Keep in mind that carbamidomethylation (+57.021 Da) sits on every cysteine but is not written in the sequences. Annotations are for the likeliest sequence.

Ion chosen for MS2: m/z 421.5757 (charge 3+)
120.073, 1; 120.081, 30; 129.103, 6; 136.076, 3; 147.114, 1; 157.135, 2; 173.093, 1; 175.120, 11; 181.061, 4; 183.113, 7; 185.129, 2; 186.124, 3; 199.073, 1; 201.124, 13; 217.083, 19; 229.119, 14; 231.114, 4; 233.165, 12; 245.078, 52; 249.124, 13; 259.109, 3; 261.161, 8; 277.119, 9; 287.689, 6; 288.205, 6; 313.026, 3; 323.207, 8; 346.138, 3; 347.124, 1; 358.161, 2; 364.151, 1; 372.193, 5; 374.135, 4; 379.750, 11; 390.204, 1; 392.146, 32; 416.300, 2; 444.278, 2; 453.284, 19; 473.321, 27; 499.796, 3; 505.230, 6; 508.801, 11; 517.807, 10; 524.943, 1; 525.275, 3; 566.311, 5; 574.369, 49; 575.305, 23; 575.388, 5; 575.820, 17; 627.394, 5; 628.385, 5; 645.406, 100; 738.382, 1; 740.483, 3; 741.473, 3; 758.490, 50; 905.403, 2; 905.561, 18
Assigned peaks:
m/z 645.406: y6
m/z 245.078: int DE
m/z 758.490: y7
m/z 574.369: y5
m/z 392.146: int DEF
m/z 120.081: imm F
m/z 473.321: y4
m/z 217.083: int DE-28
m/z 453.284: y8^2+
m/z 905.561: y8
m/z 229.119: b2
m/z 201.124: a2
m/z 249.124: int EF-28
m/z 233.165: int FL-28
m/z 175.120: y1
m/z 379.750: y7^2+
m/z 508.801: y9-18^2+
m/z 517.807: y9^2+
m/z 277.119: int EF
m/z 323.207: y6^2+
m/z 261.161: int FL
m/z 287.689: y5^2+
m/z 505.230: b4
m/z 288.205: y2
m/z 566.311: y10-18^2+
m/z 372.193: int EFL-18
m/z 627.394: y6-18
m/z 628.385: y6-17
m/z 374.135: int DEF-18
m/z 259.109: int EF-18
m/z 740.483: y7-18
m/z 186.124: int GK
m/z 185.129: int LA
m/z 157.135: int LA-28
m/z 416.300: y3
m/z 444.278: y8-18^2+
m/z 358.161: b3
m/z 390.204: int EFL
m/z 173.093: int AT
Call: IDEFLATGKLR
How sure: high
Calculated monoisotopic mass: 1261.7030 Da
Precursor error: +1.8 ppm
Bond coverage: 9 of 10
Protein: DNA polymerase beta (POLB, P06746)
Protein positions: 73-83
Protein's organism: Homo sapiens
Observed mass: 1261.705 Da
Stretches of unproven order: I1-D2

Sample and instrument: Species sampled: Homo sapiens. Protease: trypsin. Fragmentation was done with HCD.